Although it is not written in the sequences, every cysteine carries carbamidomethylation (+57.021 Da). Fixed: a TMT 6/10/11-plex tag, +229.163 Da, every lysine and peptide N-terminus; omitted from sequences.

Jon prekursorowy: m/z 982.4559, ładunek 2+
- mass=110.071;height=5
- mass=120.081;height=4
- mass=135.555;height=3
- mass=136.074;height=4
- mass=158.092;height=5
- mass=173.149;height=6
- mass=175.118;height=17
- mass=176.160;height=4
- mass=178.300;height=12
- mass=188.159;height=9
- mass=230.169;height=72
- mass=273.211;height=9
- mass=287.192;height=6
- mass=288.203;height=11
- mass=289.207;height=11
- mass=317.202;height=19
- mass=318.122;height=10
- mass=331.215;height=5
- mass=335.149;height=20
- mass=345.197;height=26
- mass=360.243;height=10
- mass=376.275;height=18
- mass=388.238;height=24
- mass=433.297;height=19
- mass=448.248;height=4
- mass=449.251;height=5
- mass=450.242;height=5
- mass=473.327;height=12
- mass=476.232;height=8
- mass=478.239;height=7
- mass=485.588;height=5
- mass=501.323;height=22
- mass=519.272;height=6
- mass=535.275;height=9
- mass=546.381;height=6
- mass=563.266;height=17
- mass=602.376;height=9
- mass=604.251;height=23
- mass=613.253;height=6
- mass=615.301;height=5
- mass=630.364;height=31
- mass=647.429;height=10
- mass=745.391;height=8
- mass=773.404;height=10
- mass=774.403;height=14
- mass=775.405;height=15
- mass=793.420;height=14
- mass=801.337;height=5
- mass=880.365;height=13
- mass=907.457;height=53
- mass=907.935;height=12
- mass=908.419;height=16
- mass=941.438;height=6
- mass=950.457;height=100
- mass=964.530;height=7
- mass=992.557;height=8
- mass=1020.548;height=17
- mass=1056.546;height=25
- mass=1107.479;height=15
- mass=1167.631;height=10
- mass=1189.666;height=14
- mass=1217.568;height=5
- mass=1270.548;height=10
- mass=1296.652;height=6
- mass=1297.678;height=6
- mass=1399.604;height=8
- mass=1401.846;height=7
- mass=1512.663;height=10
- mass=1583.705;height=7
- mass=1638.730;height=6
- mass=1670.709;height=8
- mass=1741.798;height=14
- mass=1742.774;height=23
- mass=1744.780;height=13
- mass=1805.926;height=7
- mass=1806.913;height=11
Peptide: SALEYNIFEGM[Oxidation]ECR - near certain, 99%
Mods: oxidation on M11
Elemental formula: C81[13C]4H131N20[15N]O28S2
Intensity explained: 54%
Backbone bonds with an ion: 11 of 13
Source protein: Dihydropyrimidinase-related protein 2 (Dpysl2, O08553)
Protein positions: 427-440
Taxon: Mus musculus
Marked peaks:
* 950.457 = parent-CH4SO 2+
* 230.169 = tag ion
* 907.457 = b6
* 630.364 = b4
* 388.238 = b2
* 604.251 = y5-CH4SO
* 501.323 = b3
* 335.149 = y2
* 317.202 = b1
* 175.118 = y1
* 1020.548 = b7
* 1107.479 = y9-CH4SO
* 775.405 = b5-H2O
* 793.420 = b5
* 473.327 = a3
* 289.207 = a1
* 1512.663 = y12-CH4SO
* 1270.548 = y10-CH4SO
* 318.122 = y2-NH3
* 360.243 = a2
* 1167.631 = b8
* 992.557 = a7
* 1583.705 = y13-CH4SO
* 1296.652 = b9
* 158.092 = y1-NH3
* 120.081 = Imm-F
* 136.074 = Imm-Y

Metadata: The study's record names Homo sapiens and Mus musculus. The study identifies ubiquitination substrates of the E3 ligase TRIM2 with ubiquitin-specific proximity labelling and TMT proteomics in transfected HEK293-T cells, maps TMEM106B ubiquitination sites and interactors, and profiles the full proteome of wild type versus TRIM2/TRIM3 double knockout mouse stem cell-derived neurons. The sample: method: TMT isobaric labelling, high pH reversed-phase fractionation, nanoLC-MS/MS DDA; fraction: fraction 10. Digest: trypsin. Fragmented by HCD.